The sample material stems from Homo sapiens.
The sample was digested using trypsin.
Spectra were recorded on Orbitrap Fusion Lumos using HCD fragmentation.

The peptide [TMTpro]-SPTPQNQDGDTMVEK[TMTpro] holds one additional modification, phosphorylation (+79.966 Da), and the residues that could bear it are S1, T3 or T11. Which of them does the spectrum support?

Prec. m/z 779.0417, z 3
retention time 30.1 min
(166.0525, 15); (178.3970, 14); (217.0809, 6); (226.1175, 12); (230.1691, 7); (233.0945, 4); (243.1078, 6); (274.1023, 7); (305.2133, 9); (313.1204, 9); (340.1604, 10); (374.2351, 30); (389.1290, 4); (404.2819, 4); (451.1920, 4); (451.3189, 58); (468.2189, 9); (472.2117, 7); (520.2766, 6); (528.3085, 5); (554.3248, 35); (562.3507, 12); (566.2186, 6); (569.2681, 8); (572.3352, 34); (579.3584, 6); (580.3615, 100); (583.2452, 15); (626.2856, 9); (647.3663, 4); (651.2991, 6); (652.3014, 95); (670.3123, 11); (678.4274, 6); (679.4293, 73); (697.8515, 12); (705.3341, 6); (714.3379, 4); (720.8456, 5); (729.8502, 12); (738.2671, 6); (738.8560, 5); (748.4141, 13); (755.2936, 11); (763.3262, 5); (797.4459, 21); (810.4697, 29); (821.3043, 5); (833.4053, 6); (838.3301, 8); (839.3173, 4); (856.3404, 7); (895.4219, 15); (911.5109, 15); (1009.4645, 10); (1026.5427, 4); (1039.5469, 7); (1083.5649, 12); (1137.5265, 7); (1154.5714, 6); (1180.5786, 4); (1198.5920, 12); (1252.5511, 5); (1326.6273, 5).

The location is S1: [TMTpro]-S[Phospho]PTPQNQDGDTMVEK[TMTpro]. S1 accounts for b1 at 472.2117 and b2 at 569.2681, which T3 cannot do. When tested against b5 at 895.4219, y5 at 911.5109 and y7 at 1083.5649, the placement at S1 holds and the placement at T11 does not.

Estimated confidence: 0.99
Assignments: y1 +K[TMTpro] 451.32, y2 +E 580.36, y3 +V 679.43, y4 +M 810.47, y5 +T 911.51, y6 +D 1026.54, y7 +G 1083.56, y8 +D 1198.59, y10++ +NQ 720.85, y12++ +PQ 833.41, b1 +[TMTpro]-S[Phospho] 472.21, b2 +P 569.27, b3 +T 670.31, b5 +PQ 895.42, b6 +N 1009.46, b7 +Q 1137.53, b8 +D 1252.55, y2-H2O 562.35, y8-H2O 1180.58, b3-H3PO4 572.34, b3-H2O 652.30, b5-H3PO4 797.45, b7-H3PO4 1039.55, b8-H3PO4 1154.57, DT internal 217.08, PQ internal 226.12, TM internal 233.09, QN internal 243.11, GDT internal 274.10, PQN internal 340.16, DGDT internal 389.13, PQNQ internal 468.22, PQNQD internal 583.25, tag ion 305.21